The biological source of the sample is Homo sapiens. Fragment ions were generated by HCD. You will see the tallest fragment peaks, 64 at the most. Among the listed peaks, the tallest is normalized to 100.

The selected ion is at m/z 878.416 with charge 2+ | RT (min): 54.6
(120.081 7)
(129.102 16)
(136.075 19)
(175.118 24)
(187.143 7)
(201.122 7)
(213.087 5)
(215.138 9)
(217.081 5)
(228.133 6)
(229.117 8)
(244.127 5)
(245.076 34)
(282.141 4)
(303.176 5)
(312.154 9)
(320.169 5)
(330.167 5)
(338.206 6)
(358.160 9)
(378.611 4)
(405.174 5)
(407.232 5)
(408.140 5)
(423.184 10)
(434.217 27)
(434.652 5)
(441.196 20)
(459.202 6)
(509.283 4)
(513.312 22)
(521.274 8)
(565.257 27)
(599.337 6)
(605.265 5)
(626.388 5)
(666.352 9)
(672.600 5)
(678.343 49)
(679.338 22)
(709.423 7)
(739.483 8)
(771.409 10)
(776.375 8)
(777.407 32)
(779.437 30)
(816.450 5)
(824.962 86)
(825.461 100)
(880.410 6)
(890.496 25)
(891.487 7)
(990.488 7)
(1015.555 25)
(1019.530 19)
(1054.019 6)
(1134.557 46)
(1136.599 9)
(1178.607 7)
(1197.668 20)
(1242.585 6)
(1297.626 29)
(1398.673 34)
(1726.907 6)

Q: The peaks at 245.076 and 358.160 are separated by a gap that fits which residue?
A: Gap: 113.084 | Match: leucine or isoleucine (L/I) | Residue mass: 113.084

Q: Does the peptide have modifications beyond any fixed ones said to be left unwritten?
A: No modification to report.

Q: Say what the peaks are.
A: 175.118 = y1+, 303.176 = y2+, 434.217 = y3+, 565.257 = y4+, 678.343 = y5+, 777.407 = y6+, 890.496 = y7+, 1019.530 = y8+, 1134.557 = y9+, 1297.626 = y10+, 1398.673 = y11+, 245.076 = b2+, 358.160 = b3+, 459.202 = b4+, 441.196 = b4-H2O+, 217.081 = a2+, 330.167 = a3+, 187.143 = int IT-CO, 201.122 = int DI-CO, 215.138 = int IT, 229.117 = int DI, 408.140 = int YDE, 136.075 = imm. Y

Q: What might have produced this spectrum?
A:
1) EDITYDELVLMMQR	99%

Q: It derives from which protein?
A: Protein TFG (TFG, Q92734), residues 29 to 42.

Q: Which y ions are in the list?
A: y1, y2, y3, y4, y5, y6, y7, y8, y9, y10 and y11.

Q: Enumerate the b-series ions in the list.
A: b2, b3 and b4.